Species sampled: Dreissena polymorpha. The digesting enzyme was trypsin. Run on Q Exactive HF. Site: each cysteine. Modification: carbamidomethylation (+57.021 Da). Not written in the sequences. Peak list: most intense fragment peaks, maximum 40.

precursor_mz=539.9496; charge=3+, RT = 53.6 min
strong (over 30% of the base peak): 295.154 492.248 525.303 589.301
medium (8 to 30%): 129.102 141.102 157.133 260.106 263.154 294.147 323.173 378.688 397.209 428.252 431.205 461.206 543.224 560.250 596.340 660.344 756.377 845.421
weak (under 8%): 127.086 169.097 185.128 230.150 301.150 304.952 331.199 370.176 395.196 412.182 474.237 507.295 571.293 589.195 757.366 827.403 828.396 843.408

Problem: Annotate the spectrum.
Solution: y2+ +M[Oxidation]K = 294.15; y3+ +T = 395.20; y4+ +P = 492.25; y5+ +P = 589.30; y5++ = 295.15; y6+ +A = 660.34; b2+ +MQ = 260.11; b3+ +K[Carbamyl] = 431.21; b4+ +E = 560.25; b7+ +ITA = 845.42; y1-H2O+ = 129.10; y2-CH4SO+ = 230.15; y3-CH4SO+ = 331.20; y4-CH4SO+ = 428.25; y4-H2O+ = 474.24; y5-CH4SO+ = 525.30; y5-H2O+ = 571.29; y5-CH4SO++ = 263.15; y6-CH4SO+ = 596.34; b4-NH3+ = 543.22; b6-H2O+ = 756.38; b6-H2O++ = 378.69; b7-H2O+ = 827.40; b7-NH3+ = 828.40; internal AP-CO = 141.10; internal AL-CO = 157.13; internal AP = 169.10; internal AL = 185.13; internal K[Carbamyl]E = 301.15

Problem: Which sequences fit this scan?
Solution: MQK[Carbamyl]EITALAPPTM[Oxidation]K
Estimated confidence: 90%